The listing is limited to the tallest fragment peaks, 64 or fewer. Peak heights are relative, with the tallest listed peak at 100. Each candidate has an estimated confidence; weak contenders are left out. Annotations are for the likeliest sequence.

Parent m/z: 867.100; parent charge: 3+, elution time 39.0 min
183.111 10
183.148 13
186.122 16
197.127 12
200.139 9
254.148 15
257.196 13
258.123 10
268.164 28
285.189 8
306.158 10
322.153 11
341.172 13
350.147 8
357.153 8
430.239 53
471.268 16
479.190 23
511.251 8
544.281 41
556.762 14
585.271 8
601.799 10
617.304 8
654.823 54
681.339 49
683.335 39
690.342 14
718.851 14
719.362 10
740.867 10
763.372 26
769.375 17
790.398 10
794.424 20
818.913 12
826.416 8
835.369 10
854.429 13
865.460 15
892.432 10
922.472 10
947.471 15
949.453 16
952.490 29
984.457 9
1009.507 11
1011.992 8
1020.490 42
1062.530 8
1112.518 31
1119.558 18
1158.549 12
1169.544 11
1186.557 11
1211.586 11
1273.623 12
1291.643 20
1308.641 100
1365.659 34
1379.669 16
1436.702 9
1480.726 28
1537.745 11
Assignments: 430.239 [y4], 544.281 [y5 +N], 681.339 [y6 +H], 341.172 [y6(2+)], 794.424 [y7 +I], 865.460 [y8 +A], 952.490 [y9 +S], 1112.518 [y10 +C(cam)], 556.762 [y10(2+)], 1211.586 [y11 +V], 1308.641 [y12 +P], 654.823 [y12(2+)], 1379.669 [y13 +A], 690.342 [y13(2+)], 1480.726 [y14 +T], 740.867 [y14(2+)], 790.398 [y15(2+) +V], 186.122 [b1 +(cam)-K], 285.189 [b2 +V], 471.268 [b3 +W], 763.372 [b5 +YE], 949.453 [b6 +W], 1020.490 [b7 +A], 1119.558 [b8 +V], 1291.643 [b10 +TA], 268.164 [b2-17], 617.304 [b4-17], 601.799 [b9-18(2+)], 1273.623 [b10-18], 257.196 [a2], 197.127 [internal PV], 258.123 [internal WA], 322.153 [internal WY-28], 350.147 [internal WY], 479.190 [internal WYE]
Call: (cam)-KVWYEWAVTAPVC(cam)SAIHNPTGR
Probability correct: 65%
Runners-up: K(cam)VWYEWAVTAPVC(cam)SAIHNPTGR - 10%
The peaks do not settle the modification site.

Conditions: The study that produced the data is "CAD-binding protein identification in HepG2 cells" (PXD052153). The biological source of the sample is Homo sapiens. Sample details: strain: HepG2; material: cell lysate; genotype: stable expression of FLAG-tagged CAD; treatment: pull-down with bait FLAG-CAD; extract: anti-FLAG M2 affinity purification, on-bead tryptic digest. Enzymatic digestion was performed using trypsin. Acquisition: HCD on Q Exactive.